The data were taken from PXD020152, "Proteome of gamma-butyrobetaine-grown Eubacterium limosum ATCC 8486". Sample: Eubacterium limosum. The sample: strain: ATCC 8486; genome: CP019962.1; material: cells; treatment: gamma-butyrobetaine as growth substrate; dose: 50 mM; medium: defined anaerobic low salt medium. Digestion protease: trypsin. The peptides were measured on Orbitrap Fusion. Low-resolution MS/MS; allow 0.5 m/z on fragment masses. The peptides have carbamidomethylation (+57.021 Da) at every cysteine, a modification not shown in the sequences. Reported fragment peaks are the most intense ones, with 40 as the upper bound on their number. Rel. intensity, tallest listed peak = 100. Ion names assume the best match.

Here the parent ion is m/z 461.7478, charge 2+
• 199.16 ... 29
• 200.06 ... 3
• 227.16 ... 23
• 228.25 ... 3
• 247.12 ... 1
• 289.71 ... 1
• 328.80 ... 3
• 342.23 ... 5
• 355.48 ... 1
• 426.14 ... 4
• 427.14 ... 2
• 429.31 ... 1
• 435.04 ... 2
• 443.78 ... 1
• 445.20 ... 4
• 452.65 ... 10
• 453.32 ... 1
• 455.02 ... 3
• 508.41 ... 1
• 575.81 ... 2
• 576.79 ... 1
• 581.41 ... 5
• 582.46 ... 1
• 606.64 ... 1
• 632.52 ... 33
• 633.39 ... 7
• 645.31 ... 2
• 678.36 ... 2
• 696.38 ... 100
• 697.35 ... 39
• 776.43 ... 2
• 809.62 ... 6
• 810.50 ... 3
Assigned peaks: 581.41 -> y5, 696.38 -> y6, 809.62 -> y7, 227.16 -> b2, 342.23 -> b3, 199.16 -> a2, 452.65 -> parent-H2O^2+, 582.46 -> y5 iso1, 697.35 -> y6 iso1, 810.50 -> y7 iso1
Likeliest peptide: LLDSFAEK
ID confidence: 99%
Precursor mass error: +0.3 ppm
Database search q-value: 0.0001